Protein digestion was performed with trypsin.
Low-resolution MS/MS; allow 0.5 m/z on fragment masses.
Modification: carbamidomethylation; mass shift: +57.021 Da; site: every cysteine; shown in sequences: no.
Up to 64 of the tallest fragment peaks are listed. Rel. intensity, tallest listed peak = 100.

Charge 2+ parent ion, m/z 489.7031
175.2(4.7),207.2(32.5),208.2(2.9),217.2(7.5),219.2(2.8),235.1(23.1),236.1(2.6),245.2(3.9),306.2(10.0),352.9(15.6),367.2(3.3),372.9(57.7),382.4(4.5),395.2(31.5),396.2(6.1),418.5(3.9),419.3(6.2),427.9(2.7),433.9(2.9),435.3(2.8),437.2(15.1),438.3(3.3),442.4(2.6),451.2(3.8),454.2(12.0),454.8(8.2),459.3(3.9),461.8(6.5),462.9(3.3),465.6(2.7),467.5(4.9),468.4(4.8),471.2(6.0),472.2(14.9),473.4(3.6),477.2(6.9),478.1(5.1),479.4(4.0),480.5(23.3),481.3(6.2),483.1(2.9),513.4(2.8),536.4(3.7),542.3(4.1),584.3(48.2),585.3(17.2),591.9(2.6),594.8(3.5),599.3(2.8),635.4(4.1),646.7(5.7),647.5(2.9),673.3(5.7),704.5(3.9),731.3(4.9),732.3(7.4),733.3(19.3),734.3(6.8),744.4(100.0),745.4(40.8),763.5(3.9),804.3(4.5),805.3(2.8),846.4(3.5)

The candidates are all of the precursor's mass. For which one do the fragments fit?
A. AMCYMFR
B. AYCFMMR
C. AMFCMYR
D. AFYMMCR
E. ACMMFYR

AYCFMMR, labeled B. Matched b and y ions: 3 for A, 12 for B, 3 for C, 6 for D and 3 for E.

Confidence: confident, 99%
Annotation: 744.4: y5 | 372.9: y5²⁺ | 584.3: y4 | 745.4: y5+i | 207.2: a2 | 395.2: b3 | 480.5: p-H2O²⁺ | 235.1: b2 | 585.3: y4+i | 437.2: y3 | 454.2: y6²⁺ | 306.2: y2 | 217.2: b2-H2O | 396.2: b3+i | 673.3: b5 | 175.2: y1 | 804.3: b6 | 542.3: b4 | 438.3: y3+i | 367.2: a3 | 805.3: b6+i